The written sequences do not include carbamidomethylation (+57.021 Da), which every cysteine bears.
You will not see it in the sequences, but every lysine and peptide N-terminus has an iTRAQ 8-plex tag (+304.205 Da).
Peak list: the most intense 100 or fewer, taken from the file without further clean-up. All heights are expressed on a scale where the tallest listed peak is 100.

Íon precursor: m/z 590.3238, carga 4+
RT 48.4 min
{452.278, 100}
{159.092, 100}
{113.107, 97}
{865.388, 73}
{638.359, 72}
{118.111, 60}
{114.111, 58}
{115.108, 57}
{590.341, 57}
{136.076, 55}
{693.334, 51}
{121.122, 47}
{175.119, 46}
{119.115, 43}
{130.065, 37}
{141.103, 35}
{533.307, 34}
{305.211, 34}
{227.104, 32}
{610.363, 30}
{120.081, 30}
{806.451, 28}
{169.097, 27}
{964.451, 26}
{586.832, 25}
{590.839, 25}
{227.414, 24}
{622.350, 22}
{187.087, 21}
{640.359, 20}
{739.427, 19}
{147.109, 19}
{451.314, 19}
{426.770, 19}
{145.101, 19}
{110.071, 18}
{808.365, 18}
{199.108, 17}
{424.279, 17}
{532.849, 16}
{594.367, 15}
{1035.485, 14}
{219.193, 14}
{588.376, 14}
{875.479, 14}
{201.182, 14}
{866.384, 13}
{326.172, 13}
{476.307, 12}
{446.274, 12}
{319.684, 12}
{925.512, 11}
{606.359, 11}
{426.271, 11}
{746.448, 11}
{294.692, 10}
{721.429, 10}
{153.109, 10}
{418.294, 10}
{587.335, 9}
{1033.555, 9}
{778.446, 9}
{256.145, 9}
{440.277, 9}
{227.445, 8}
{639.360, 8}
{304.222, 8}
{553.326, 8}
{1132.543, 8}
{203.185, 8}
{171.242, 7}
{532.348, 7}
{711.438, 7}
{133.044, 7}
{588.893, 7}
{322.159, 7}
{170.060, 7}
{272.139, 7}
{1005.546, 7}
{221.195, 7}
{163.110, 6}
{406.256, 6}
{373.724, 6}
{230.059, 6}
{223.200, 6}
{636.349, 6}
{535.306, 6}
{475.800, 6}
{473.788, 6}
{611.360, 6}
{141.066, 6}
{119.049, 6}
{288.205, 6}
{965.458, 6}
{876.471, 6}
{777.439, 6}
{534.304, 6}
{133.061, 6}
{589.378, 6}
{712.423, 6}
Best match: KRFWPAVGN[Deamidated]CSSAIR (prob. 99%)
PTMs: deamidation on N9
Molecular formula: C91[13C]14H168N30[15N]2O27S
Peak annotations: immonium W (159.092) | reporter ion (113.107) | y8 (865.388) | b11+++ (638.359) | reporter ion (118.111) | reporter ion (114.111) | reporter ion (115.108) | y6 (693.334) | reporter ion (121.122) | y1 (175.119) | reporter ion (119.115) | y5 (533.307) | y9 (964.451) | y7 (808.365) | y10 (1035.485) | y8 M+1 (866.384) | y4 (446.274) | y11 (1132.543) | immonium C(cam) (133.044) | y2 (288.205) | y9 M+1 (965.458)

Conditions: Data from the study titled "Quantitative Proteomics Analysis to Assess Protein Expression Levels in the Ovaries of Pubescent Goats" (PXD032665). Organism: Capra hircus. Experimental condition: strain: Anhui white goat; material: ovary; itraq mix: prepubertal and pubertal ovaries. Digestion of the proteins employed trypsin. Instrument = Q Exactive HF.